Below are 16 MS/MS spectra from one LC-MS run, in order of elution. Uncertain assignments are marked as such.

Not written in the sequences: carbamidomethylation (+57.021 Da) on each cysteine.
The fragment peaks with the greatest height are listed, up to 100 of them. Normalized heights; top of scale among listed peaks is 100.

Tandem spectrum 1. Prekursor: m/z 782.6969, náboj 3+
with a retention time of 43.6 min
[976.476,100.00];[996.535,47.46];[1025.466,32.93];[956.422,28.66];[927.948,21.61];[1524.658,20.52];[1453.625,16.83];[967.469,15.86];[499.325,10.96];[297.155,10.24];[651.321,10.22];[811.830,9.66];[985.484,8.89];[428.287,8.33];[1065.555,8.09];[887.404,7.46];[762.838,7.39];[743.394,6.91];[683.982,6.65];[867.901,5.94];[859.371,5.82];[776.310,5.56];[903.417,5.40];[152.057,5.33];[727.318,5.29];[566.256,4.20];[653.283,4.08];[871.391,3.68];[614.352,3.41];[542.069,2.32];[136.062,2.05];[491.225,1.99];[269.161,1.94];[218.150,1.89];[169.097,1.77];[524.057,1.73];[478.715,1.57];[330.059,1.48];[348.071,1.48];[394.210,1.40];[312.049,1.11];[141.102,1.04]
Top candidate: PAQPPNAGESPHS[+79.9663]PGVEDAPIAK, moderate, 75%; PAQPPNAGES[+79.9663]PHSPGVEDAPIAK, very weak, 20%
The doubt is over which residue is modified.
Protein match: LIM domain and actin-binding protein 1 (Lima1, Q9ERG0)
Peak annotations (top candidate):
| m/z | ion |
|---|---|
| 141.102 | a2 |
| 169.097 | b2 |
| 218.150 | y2 |
| 269.161 | a3 |
| 297.155 | b3 |
| 394.210 | b4 |
| 428.287 | y4 |
| 499.325 | y5 |
| 566.256 | internal PPNAGE |
| 614.352 | y6 |
| 683.982 | y20^3+ |
| 743.394 | y7 |
| 871.391 | y17^2+ |
| 927.948 | y19-H3PO4^2+ |
| 976.476 | y20-H3PO4^2+ |
| 996.535 | y10 |
| 1025.466 | y20^2+ |
| 1065.555 | y11-H3PO4 |

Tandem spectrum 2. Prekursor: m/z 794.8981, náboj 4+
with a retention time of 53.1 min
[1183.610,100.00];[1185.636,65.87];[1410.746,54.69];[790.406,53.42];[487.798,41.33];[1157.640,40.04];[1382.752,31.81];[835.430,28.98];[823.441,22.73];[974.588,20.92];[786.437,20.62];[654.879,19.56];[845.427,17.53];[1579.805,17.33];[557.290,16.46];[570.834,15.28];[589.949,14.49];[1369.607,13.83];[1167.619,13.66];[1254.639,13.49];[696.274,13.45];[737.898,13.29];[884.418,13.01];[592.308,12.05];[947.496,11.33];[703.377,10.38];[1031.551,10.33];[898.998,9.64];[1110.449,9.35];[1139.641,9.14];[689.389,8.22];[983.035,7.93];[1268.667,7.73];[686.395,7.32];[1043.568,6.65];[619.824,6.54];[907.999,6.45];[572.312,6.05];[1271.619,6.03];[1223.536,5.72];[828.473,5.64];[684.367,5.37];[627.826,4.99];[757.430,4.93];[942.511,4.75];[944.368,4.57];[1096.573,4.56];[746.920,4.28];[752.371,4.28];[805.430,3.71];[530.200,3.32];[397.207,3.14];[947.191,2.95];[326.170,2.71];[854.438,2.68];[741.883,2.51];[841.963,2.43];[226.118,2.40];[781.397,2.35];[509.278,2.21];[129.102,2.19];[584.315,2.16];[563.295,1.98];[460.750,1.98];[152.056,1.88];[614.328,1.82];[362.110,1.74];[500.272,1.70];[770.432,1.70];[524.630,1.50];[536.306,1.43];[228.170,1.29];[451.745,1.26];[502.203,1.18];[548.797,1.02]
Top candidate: VKPPPS[+79.9663]PTTEGPSLQPDLAPEEAAGTQRPK with an M+1 precursor, moderate, 70%; VKPPPSPTTEGPS[+79.9663]LQPDLAPEEAAGTQRPK with an M+1 precursor, very weak, 10%; another sequence or form, very weak, 20%
The doubt is over which residue is modified.
Peak annotations (top candidate):
| m/z | ion |
|---|---|
| 129.102 | y1-H2O |
| 228.170 | b2 |
| 326.170 | internal PDL |
| 362.110 | internal PPS[+79.9663] |
| 397.207 | internal PDLA |
| 592.308 | y11^2+ |
| 627.826 | y12^2+ |
| 684.367 | y13^2+ |
| 686.395 | y6 |
| 741.883 | y14^2+ |
| 757.430 | y7 |
| 781.397 | y15-H2O^2+ |
| 790.406 | y15^2+ |
| 828.473 | y8 |
| 845.427 | y16-H2O^2+ |
| 854.438 | y16^2+ |
| 884.418 | b8 |
| 1183.610 | y11 |
| 1254.639 | y12 |
| 1579.805 | y15 |

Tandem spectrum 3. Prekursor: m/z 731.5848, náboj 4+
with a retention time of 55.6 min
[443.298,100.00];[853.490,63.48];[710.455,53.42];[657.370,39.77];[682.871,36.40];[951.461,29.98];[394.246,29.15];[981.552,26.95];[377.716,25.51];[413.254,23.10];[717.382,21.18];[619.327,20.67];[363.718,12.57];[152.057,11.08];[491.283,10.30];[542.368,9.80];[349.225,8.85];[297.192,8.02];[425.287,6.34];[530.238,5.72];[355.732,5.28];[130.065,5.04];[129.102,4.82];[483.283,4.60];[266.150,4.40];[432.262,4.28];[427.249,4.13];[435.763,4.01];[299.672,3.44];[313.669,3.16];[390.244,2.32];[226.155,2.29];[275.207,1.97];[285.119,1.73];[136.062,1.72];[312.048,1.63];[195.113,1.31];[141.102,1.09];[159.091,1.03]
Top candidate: KPPAPPS[+79.9663]PVQSQS[+79.9663]PSTNWS[+79.9663]PAVPAKK, strong, 85%; KPPAPPS[+79.9663]PVQS[+79.9663]QSPSTNWS[+79.9663]PAVPAKK, very weak, 10%
The doubt is over which residue is modified.
Protein match: Serine/arginine repetitive matrix protein 1 (Srrm1, Q52KI8)
Peak annotations (top candidate):
| m/z | ion |
|---|---|
| 129.102 | y1-H2O |
| 159.091 | Imm-W |
| 195.113 | internal PP |
| 226.155 | b2 |
| 266.150 | internal PPA |
| 275.207 | y2 |
| 297.192 | internal PAK |
| 355.732 | y7^2+ |
| 377.716 | b8-H3PO4^2+ |
| 390.244 | y8-H3PO4^2+ |
| 394.246 | b4 |
| 425.287 | y4-H2O |
| 427.249 | b9-H3PO4^2+ |
| 443.298 | y4 |
| 483.283 | y9-H3PO4^2+ |
| 491.283 | b10-H3PO4^2+ |
| 542.368 | y5 |
| 657.370 | b7-H3PO4 |
| 682.871 | y13-H3PO4^2+ |
| 710.455 | y7 |
| 853.490 | b9-H3PO4 |
| 951.461 | b9 |
| 981.552 | b10-H3PO4 |

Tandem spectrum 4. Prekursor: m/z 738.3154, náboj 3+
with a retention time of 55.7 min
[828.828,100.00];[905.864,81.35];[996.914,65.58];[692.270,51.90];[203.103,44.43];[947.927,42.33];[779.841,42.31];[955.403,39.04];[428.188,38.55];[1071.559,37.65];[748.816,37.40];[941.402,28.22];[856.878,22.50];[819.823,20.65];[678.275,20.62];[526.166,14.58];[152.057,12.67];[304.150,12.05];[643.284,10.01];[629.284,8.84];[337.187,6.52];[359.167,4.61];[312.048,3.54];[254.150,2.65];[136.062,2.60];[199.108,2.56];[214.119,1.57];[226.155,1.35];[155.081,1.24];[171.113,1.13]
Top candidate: SRDS[+79.9663]PTGSSGSFHLCPGVTPS, strong, 85%; another sequence or form, very weak, 15%
Protein match: Serine/arginine repetitive matrix protein 2 (Srrm2, Q8BTI8)
Peak annotations:
| m/z | ion |
|---|---|
| 155.081 | internal PG |
| 171.113 | internal PT-CO |
| 199.108 | internal PT |
| 203.103 | y2 |
| 254.150 | internal PGV |
| 304.150 | y3 |
| 359.167 | b3 |
| 428.188 | b4-H3PO4 |
| 526.166 | b4 |
| 643.284 | b13-H3PO4^2+ |
| 692.270 | b13^2+ |
| 748.816 | b14^2+ |
| 779.841 | b15-H3PO4^2+ |
| 819.823 | b15-H2O^2+ |
| 828.828 | b15^2+ |
| 856.878 | b17-H3PO4^2+ |
| 905.864 | b17^2+ |
| 955.403 | b18^2+ |
| 996.914 | b19-H2O^2+ |

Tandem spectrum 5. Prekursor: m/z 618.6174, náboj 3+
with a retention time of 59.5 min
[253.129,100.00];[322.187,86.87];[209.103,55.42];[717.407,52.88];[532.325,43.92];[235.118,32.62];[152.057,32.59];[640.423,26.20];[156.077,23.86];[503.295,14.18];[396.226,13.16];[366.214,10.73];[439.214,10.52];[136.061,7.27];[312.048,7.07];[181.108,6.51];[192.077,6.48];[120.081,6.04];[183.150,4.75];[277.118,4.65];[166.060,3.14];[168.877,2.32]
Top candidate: AHLPLGQSNS[+79.9663]CGSVLPH, weak, 40%; AHLPLGQSNSCGS[+79.9663]VLPH, weak, 40%; AHLPLGQS[+79.9663]NSCGSVLPH, very weak, 5%
The doubt is over which residue is modified.
Protein match: Pleckstrin homology-like domain family B member 2 (Phldb2, Q8K1N2)
Peak annotations (top candidate):
| m/z | ion |
|---|---|
| 156.077 | y1 |
| 181.108 | a2 |
| 209.103 | b2 |
| 235.118 | y2-H2O |
| 253.129 | y2 |
| 322.187 | b3 |
| 366.214 | y3 |
| 396.226 | internal PLGQ |
| 532.325 | b5 |
| 717.407 | b7 |

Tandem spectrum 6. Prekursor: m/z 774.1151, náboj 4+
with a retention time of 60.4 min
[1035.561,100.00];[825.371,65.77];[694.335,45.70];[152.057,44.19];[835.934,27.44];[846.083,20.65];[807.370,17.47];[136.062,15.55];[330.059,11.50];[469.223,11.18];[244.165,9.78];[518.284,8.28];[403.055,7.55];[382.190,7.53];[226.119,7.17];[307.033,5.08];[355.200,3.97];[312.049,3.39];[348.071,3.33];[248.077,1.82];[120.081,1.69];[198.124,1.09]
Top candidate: MIHSPQMPQFQSLTHQS[+79.9663]PPQQNVQPK, moderate, 65%; MIHSPQMPQFQS[+79.9663]LTHQSPPQQNVQPK, very weak, 20%; MIHSPQMPQFQSLT[+79.9663]HQSPPQQNVQPK, very weak, 5%
The doubt is over which residue is modified.
Protein match: Bromodomain-containing protein 4 (Brd4, Q9ESU6)
Peak annotations (top candidate):
| m/z | ion |
|---|---|
| 120.081 | Imm-F |
| 198.124 | internal PQ-CO |
| 226.119 | internal PQ |
| 244.165 | y2 |
| 355.200 | y3-NH3 |
| 382.190 | b3 |
| 469.223 | b4 |
| 518.284 | y9^2+ |
| 694.335 | b6 |
| 807.370 | b7-H2O |
| 825.371 | b7 |
| 835.934 | y15-H3PO4^2+ |
| 1035.561 | y9 |

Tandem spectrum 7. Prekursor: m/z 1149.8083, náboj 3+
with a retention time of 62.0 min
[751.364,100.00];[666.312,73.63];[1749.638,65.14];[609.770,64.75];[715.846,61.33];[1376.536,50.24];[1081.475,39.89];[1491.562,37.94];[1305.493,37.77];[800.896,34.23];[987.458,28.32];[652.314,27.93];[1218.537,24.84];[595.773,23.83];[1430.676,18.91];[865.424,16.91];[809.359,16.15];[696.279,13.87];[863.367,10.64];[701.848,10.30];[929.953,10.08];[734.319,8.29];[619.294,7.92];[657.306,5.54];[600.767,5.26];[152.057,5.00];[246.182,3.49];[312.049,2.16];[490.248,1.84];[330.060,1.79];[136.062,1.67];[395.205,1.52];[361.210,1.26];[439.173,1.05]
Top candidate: CGSGPVHISGQHLVAVEEDAES[+79.9663]EDEDEEDVK with an M+1 precursor, moderate, 65%; CGS[+79.9663]GPVHISGQ[+0.9840]HLVAVEEDAESEDEDEEDVK, very weak, 20%; another sequence or form, very weak, 15%
Protein match: Nucleophosmin (Npm1, Q61937)
Peak annotations (top candidate):
| m/z | ion |
|---|---|
| 246.182 | y2 |
| 361.210 | y3 |
| 395.205 | internal HISG |
| 490.248 | y4 |
| 600.767 | b12-NH3^2+ |
| 619.294 | y5 |
| 657.306 | b13-NH3^2+ |
| 734.319 | y6 |
| 863.367 | y7 |
| 1305.493 | y11-H3PO4 |
| 1376.536 | y12-H3PO4 |
| 1491.562 | y13-H3PO4 |
| 1749.638 | y15-H3PO4 |

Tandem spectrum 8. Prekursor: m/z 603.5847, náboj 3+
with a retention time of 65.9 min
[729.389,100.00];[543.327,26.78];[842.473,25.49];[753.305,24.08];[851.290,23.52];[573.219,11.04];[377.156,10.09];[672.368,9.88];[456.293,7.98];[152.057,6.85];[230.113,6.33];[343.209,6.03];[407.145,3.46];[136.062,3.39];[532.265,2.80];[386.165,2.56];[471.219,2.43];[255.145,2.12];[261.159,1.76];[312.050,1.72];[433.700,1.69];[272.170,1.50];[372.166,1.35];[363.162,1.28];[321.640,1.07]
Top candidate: T[+79.9663]RS[+79.9663]PS[+79.9663]PTLGESLAPR, moderate, 80%; another sequence or form, very weak, 20%
Peak annotations:
| m/z | ion |
|---|---|
| 255.145 | y2-NH3 |
| 272.170 | y2 |
| 343.209 | y3 |
| 407.145 | b3-H3PO4 |
| 456.293 | y4 |
| 543.327 | y5 |
| 672.368 | y6 |
| 729.389 | y7 |
| 842.473 | y8 |

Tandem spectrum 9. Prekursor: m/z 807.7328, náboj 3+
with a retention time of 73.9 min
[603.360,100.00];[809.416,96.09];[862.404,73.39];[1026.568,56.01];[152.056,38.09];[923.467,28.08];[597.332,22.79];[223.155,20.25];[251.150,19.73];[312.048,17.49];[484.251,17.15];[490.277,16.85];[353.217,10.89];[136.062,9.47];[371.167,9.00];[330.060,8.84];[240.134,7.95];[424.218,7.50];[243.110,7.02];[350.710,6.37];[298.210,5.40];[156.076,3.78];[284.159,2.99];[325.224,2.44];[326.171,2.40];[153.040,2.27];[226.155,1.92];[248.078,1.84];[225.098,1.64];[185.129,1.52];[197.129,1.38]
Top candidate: HIPAALPVSGTLS[+79.9663]SSNPDLLQSH, weak, 50%; HIPAALPVSGTLSS[+79.9663]SNPDLLQSH, very weak, 20%; HIPAALPVSGTLSSS[+79.9663]NPDLLQSH, very weak, 15%; HIPAALPVS[+79.9663]GTLSSSNPDLLQSH, very weak, 5%
The doubt is over which residue is modified.
Protein match: Rap guanine nucleotide exchange factor 2 (Rapgef2, Q8CHG7)
Peak annotations (top candidate):
| m/z | ion |
|---|---|
| 156.076 | y1 |
| 185.129 | internal AL |
| 197.129 | internal PV |
| 223.155 | a2 |
| 225.098 | y2-H2O |
| 240.134 | internal PAA |
| 243.110 | y2 |
| 251.150 | b2 |
| 284.159 | internal PVS |
| 326.171 | internal PDL |
| 350.710 | b7^2+ |
| 353.217 | internal IPAA |
| 371.167 | y3 |
| 484.251 | y4 |
| 490.277 | b5 |
| 597.332 | y5 |
| 603.360 | b6 |
| 809.416 | y7 |
| 1026.568 | b11-H2O |

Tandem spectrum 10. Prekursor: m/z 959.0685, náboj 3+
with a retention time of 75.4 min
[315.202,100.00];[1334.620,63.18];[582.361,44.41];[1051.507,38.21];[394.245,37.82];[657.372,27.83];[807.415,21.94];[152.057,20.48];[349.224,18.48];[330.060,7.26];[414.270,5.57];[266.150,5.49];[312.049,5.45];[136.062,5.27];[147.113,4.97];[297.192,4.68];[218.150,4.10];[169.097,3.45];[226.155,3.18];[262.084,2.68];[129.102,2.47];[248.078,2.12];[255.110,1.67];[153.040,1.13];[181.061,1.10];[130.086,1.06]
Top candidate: KPPAPPS[+79.9663]PVQS[+79.9663]QS[+79.9663]PSTNWS[+79.9663]PAVPAK, weak, 50%; KPPAPPS[+79.9663]PVQSQS[+79.9663]PS[+79.9663]TNWS[+79.9663]PAVPAK, very weak, 15%; KPPAPPS[+79.9663]PVQSQS[+79.9663]PST[+79.9663]NWS[+79.9663]PAVPAK, very weak, 5%; another sequence or form, very weak, 30%
The doubt is over which residue is modified.
Peak annotations (top candidate):
| m/z | ion |
|---|---|
| 129.102 | y1-H2O |
| 130.086 | y1-NH3 |
| 147.113 | y1 |
| 169.097 | internal PA |
| 218.150 | y2 |
| 226.155 | b2 |
| 266.150 | internal PPA |
| 297.192 | y3-H2O |
| 315.202 | y3 |
| 394.245 | b4 |
| 414.270 | y4 |
| 582.361 | y6 |
| 657.372 | b7-H3PO4 |
| 1334.620 | y12 |

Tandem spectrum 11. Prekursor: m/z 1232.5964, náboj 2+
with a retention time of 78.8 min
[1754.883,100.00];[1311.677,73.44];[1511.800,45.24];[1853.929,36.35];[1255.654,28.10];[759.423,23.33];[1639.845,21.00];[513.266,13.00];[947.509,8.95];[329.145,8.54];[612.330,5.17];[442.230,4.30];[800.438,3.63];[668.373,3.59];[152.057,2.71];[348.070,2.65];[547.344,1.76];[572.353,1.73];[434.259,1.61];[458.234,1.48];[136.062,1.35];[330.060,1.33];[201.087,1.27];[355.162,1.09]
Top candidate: AEQLAVN[+0.9840]GAS[+79.9663]LGPSISEPDLTSVK, weak, 40%; AEQLAVNGASLGPSIS[+79.9663]EPDLTSVK with an M+1 precursor, very weak, 35%; AEQLAVNGASLGPS[+79.9663]ISEPDLTSVK with an M+1 precursor, very weak, 10%
Protein match: Tyrosine-protein phosphatase non-receptor type 14 (Ptpn14, Q62130)
Peak annotations (top candidate):
| m/z | ion |
|---|---|
| 201.087 | b2 |
| 329.145 | b3 |
| 434.259 | y4 |
| 442.230 | b4 |
| 513.266 | b5 |
| 547.344 | y5 |
| 612.330 | b6 |
| 759.423 | y7 |
| 1311.677 | y13-H2O |
| 1511.800 | y15-H3PO4 |
| 1639.845 | y17-H3PO4 |
| 1754.883 | y18-H3PO4 |

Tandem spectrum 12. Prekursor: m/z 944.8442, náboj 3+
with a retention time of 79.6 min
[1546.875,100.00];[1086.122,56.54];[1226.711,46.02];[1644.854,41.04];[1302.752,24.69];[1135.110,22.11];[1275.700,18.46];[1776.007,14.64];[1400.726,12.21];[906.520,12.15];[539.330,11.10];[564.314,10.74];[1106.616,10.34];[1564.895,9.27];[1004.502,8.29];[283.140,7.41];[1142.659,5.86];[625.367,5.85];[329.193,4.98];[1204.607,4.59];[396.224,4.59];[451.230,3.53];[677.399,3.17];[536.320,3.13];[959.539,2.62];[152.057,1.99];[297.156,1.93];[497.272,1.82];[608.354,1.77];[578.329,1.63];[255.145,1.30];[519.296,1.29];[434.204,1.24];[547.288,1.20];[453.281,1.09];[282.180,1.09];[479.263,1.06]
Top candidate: PGQPALPQAVTKPFPVTVANIS[+79.9663]PIPGR, strong, 90%
Protein match: XK-related protein 5 (Xkr5, Q5GH66)
Peak annotations:
| m/z | ion |
|---|---|
| 255.145 | a3 |
| 282.180 | internal PAL |
| 283.140 | b3 |
| 297.156 | internal QPA |
| 329.193 | y3 |
| 396.224 | internal PQAV |
| 434.204 | b5-NH3 |
| 451.230 | b5 |
| 497.272 | internal PQAVT |
| 536.320 | a6 |
| 539.330 | y5 |
| 547.288 | b6-NH3 |
| 564.314 | b6 |
| 578.329 | internal PALPQA |
| 608.354 | y6-H3PO4 |
| 625.367 | internal PQAVTK |
| 906.520 | y9-H3PO4 |
| 959.539 | b10 |
| 1004.502 | y9 |
| 1086.122 | y21-H3PO4^2+ |
| 1135.110 | y21^2+ |
| 1142.659 | y22-H3PO4^2+ |
| 1204.607 | y11 |
| 1226.711 | y24-H3PO4^2+ |
| 1275.700 | y24^2+ |
| 1302.752 | y13-H3PO4 |
| 1400.726 | y13 |
| 1546.875 | y15-H3PO4 |
| 1644.854 | y15 |
| 1776.007 | y17-H3PO4 |

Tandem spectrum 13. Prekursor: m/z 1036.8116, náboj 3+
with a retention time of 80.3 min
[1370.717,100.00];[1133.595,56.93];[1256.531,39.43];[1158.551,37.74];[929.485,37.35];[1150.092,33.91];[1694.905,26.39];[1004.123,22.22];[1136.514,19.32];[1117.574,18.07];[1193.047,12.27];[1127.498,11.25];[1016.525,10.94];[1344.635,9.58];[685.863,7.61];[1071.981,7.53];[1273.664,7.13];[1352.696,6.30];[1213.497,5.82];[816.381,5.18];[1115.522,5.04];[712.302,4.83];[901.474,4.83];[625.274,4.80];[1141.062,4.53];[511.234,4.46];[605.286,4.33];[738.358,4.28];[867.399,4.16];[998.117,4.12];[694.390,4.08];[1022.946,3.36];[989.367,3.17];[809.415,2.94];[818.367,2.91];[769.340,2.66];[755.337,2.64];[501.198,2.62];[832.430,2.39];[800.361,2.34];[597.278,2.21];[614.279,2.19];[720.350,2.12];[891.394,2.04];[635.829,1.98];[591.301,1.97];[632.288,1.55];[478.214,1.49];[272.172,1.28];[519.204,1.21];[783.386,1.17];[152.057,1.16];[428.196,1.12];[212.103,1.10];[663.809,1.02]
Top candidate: NS[+79.9663]PMAQTPPCHLPNIPGVTSPGALIEDSK, weak, 55%; NSPMAQT[+79.9663]PPCHLPNIPGVTSPGALIEDSK, very weak, 35%
The doubt is over which residue is modified.
Protein match: Eukaryotic translation initiation factor 4E-binding protein 2 (Eif4ebp2, P70445)
Peak annotations (top candidate):
| m/z | ion |
|---|---|
| 212.103 | internal PN |
| 428.196 | internal PMAQ |
| 478.214 | y4 |
| 591.301 | y5 |
| 605.286 | internal PPCHL |
| 685.863 | y14^2+ |
| 712.302 | b7-H3PO4 |
| 1016.525 | y10 |
| 1117.574 | y11 |
| 1150.092 | y22^2+ |
| 1273.664 | y13 |
| 1352.696 | y14-H2O |
| 1370.717 | y14 |
| 1694.905 | y17 |

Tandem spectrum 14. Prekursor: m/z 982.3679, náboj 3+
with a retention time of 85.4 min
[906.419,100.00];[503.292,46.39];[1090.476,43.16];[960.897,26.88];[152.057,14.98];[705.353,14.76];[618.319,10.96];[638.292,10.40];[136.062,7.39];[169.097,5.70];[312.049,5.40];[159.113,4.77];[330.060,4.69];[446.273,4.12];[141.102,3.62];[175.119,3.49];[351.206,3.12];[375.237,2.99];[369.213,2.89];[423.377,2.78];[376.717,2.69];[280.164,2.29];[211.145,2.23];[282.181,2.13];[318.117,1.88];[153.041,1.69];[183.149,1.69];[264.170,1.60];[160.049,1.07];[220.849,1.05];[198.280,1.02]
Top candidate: APLSFT[+79.9663]NPLHS[+79.9663]DDSDS[+79.9663]DGGSSDGAVTR, very weak, 30%; APLSFTNPLHS[+79.9663]DDS[+79.9663]DS[+79.9663]DGGSSDGAVTR, very weak, 15%; APLSFT[+79.9663]NPLHSDDS[+79.9663]DS[+79.9663]DGGSSDGAVTR, very weak, 10%; APLSFT[+79.9663]NPLHS[+79.9663]DDS[+79.9663]DSDGGSSDGAVTR, very weak, 10%; another sequence or form, very weak, 35%
The doubt is over which residue is modified.
Peak annotations (top candidate):
| m/z | ion |
|---|---|
| 141.102 | a2 |
| 169.097 | b2 |
| 175.119 | y1 |
| 183.149 | internal PL-CO |
| 211.145 | internal PL |
| 264.170 | b3-H2O |
| 282.181 | b3 |
| 351.206 | b4-H2O |
| 369.213 | b4 |
| 375.237 | y3 |
| 446.273 | y4 |
| 503.292 | y5 |
| 618.319 | y6 |
| 705.353 | y7 |
| 906.419 | y10 |
| 1090.476 | y12-H3PO4 |

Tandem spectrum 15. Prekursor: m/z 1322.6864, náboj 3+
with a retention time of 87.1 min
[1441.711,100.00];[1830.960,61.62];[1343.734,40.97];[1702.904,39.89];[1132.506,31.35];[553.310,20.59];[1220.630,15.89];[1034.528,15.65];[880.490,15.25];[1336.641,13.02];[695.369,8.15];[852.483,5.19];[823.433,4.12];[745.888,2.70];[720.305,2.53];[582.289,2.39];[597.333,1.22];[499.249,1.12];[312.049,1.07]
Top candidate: TEPLRPSVPQN[+0.9840]GNVLVQPVAAENIPVIPLSDS[+79.9663]PPPSR, strong, 85%; another sequence or form, very weak, 15%
Protein match: NK-tumor recognition protein (Nktr, P30415)
Peak annotations:
| m/z | ion |
|---|---|
| 553.310 | y5 |
| 582.289 | internal PVAAEN |
| 597.333 | b5 |
| 720.305 | y6 |
| 745.888 | b14^2+ |
| 880.490 | b8 |
| 1034.528 | y10-H3PO4 |
| 1132.506 | y10 |
| 1220.630 | b11 |
| 1343.734 | y13-H3PO4 |
| 1441.711 | y13 |
| 1702.904 | b16 |
| 1830.960 | b17 |

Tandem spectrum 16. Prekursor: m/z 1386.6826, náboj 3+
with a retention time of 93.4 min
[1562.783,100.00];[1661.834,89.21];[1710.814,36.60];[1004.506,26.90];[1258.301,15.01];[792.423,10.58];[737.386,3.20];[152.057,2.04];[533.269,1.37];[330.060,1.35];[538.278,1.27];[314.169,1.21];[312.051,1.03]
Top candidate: LAEAPSPAPTPS[+79.9663]PTPLEDFGLQTSASPGRLSPDFVEELR with an M+1 precursor, very weak, 20%; LAEAPSPAPTPSPTPLEDFGLQTSASPGRLS[+79.9663]PDFVEELR with an M+1 precursor, very weak, 15%; LAEAPSPAPTPSPTPLEDFGLQTSAS[+79.9663]PGRLSPDFVEELR with an M+1 precursor, very weak, 15%; LAEAPSPAPTPSPT[+79.9663]PLEDFGLQTSASPGRLSPDFVEELR with an M+1 precursor, very weak, 5%; another sequence or form, weak, 45%
The doubt is over which residue is modified.
Peak annotations (top candidate):
| m/z | ion |
|---|---|
| 314.169 | b3 |
| 737.386 | b8 |
| 792.423 | y6 |
| 1004.506 | y8 |
| 1562.783 | y29-H3PO4^2+ |
| 1661.834 | y31-H3PO4^2+ |
| 1710.814 | y31^2+ |

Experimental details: Sample species: Mus musculus. Sample details: extract: TiO2 phosphopeptide enrichment. The enzyme used for digestion was trypsin. Which instrument? Q Exactive Plus.